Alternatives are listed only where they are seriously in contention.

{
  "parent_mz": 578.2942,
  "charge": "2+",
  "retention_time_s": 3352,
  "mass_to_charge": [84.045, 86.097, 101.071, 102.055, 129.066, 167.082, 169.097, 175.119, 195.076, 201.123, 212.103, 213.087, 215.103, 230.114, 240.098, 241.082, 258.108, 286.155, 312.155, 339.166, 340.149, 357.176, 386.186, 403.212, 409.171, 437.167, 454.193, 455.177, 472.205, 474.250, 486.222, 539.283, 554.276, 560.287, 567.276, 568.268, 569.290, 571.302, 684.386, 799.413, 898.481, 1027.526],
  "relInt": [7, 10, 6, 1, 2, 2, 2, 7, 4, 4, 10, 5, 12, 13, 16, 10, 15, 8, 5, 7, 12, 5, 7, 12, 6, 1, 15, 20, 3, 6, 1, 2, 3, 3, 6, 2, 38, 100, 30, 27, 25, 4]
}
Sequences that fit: {"QEVDLPAPMR": "confident, 99%"}
Chemical formula: C49H82N14O16S
Calculated monoisotopic mass: 1154.5754 Da
Mass error: -1.3 ppm
Cleavages seen: 8 of 9
Order taken from the database: P8-M9
Interpreted peaks: {"immonium E-H2O": 84.045, "immonium L/I": 86.097, "a1": 101.071, "immonium E": 102.055, "PA internal": 169.097, "y1": 175.119, "VD internal": 215.103, "a2": 230.114, "b2-H2O": 240.098, "b2-NH3": 241.082, "b2": 258.108, "y5^2": 286.155, "b3-H2O": 339.166, "b3-NH3": 340.149, "b3": 357.176, "y3-NH3": 386.186, "y3": 403.212, "b4-H2O": 454.193, "b4-NH3": 455.177, "b4": 472.205, "y4": 474.250, "y5-NH3": 554.276, "b5-H2O": 567.276, "prec-H2O^2": 569.290, "y5": 571.302, "y6": 684.386, "y7": 799.413, "y8": 898.481, "y9": 1027.526}

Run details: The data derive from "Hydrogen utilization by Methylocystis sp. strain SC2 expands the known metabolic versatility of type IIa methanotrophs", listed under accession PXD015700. Taxon: Methylocystis hydrogenophila. The sample: strain: SC2; material: cells. Proteolysis was carried out with trypsin. Analysis was carried out on Q Exactive.